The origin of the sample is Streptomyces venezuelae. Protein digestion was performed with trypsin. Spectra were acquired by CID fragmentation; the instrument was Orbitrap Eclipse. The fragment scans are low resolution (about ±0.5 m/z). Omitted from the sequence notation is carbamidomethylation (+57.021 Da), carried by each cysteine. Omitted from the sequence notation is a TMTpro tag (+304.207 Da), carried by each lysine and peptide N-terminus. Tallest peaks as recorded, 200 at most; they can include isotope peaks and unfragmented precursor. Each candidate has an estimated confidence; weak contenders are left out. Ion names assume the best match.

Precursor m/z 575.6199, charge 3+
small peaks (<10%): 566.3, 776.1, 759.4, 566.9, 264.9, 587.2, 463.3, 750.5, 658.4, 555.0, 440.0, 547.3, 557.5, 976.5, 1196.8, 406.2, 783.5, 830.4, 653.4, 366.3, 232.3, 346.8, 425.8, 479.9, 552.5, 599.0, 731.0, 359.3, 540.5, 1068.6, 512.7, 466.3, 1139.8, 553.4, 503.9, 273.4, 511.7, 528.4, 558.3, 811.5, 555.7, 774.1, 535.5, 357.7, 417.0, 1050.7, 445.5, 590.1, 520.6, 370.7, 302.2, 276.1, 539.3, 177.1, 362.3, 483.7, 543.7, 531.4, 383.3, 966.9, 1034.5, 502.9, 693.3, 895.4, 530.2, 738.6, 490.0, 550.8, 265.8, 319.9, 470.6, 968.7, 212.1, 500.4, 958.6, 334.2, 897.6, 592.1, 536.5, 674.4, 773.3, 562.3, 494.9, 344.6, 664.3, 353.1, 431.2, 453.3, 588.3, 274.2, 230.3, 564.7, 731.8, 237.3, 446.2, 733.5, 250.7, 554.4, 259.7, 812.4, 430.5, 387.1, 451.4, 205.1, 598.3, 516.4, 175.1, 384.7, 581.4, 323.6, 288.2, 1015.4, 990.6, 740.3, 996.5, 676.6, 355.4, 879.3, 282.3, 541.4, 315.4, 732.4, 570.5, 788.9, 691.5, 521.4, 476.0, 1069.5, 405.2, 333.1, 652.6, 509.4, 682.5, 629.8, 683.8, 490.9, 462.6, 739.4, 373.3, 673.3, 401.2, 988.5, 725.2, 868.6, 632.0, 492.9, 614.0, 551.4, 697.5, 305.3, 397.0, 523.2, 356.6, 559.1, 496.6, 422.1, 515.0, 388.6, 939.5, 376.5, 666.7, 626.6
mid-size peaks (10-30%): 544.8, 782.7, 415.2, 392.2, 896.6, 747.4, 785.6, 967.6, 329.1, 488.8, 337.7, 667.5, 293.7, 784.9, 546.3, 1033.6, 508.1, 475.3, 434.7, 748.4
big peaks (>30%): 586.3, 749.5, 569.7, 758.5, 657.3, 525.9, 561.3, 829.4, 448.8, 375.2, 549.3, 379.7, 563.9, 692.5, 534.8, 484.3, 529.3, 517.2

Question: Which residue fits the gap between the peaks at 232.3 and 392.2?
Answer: Peak-to-peak difference 159.9; matches cysteine (C) with carbamidomethylation, residue mass 160.0.

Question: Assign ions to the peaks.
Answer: 232.3 [y2], 392.2 [y3], 529.3 [y4], 586.3 [y5], 293.7 [y5^2], 657.3 [y6], 329.1 [y6^2], 758.5 [y7], 379.7 [y7^2], 829.4 [y8], 415.2 [y8^2], 976.5 [y9], 488.8 [y9^2], 1033.6 [y10], 517.2 [y10^2], 362.3 [b1], 463.3 [b2], 692.5 [b4], 749.5 [b5], 896.6 [b6], 448.8 [b6^2], 967.6 [b7], 484.3 [b7^2], 1068.6 [b8], 534.8 [b8^2], 667.5 [b11^2], 747.4 [b12^2], 776.1 [b13^2], 674.4 [b4-H2O], 475.3 [b7-H2O^2], 525.9 [b8-H2O^2], 561.3 [b9-H2O^2], 334.2 [a1], 375.2 [y3-NH3 or b5^2], 569.7 [prec-H2O^3], 530.2 [y4+i], 587.2 [y5+i], 658.4 [y6+i], 693.3 [b4+i], 750.5 [b5+i], 759.4 [y7+i], 830.4 [y8+i], 897.6 [b6+i], 968.7 [b7+i], 1034.5 [y10+i], 1069.5 [b8+i]

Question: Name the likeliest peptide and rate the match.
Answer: GTTQGFATAGHCGR [99%]

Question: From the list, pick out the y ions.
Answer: y2, y3, y4, y5, y6, y7, y8, y9 and y10.

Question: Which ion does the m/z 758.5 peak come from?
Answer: The peak at m/z 758.5 belongs to y7, i.e. the last 7 residues (TAGHCGR), charge 1+.